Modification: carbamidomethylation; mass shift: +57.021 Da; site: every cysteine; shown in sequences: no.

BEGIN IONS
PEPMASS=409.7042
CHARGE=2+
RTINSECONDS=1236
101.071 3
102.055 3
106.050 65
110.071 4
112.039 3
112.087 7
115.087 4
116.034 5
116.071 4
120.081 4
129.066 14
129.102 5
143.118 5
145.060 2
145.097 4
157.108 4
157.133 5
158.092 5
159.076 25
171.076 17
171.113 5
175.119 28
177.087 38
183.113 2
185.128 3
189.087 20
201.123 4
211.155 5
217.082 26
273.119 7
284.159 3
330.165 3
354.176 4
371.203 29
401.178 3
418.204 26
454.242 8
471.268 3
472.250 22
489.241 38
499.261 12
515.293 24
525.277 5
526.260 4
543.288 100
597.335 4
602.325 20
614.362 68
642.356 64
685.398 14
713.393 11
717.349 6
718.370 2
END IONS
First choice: ESIANER
How sure: 0.90
Could also be: none close
Mods: none; Elemental formula: C32H55N11O14; Calculated monoisotopic mass: 817.3930 Da; Matched intensity: 23%; Bonds covered: 4 of 6; Neutral mass: 817.394 Da; Cleavage: one end was not made by the enzyme; Order not shown by the fragments: E1-S2, N5-E6
Annotated peaks:
y4: 489.241
y1: 175.119
y3: 418.204
b2: 217.082
a2: 189.087
y5: 602.325
imm. R-NH3: 112.087
y1-NH3: 158.092
y1-H2O: 157.108
b3: 330.165
y3-NH3: 401.178
a1: 102.055

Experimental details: Species: Synechococcus elongatus PCC 7942 = FACHB-805. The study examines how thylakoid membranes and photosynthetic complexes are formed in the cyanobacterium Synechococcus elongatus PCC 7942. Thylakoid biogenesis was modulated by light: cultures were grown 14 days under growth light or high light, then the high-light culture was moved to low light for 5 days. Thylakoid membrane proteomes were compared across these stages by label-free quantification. The protein sample was treated with trypsin for digestion. Note that the instrument was Q Exactive.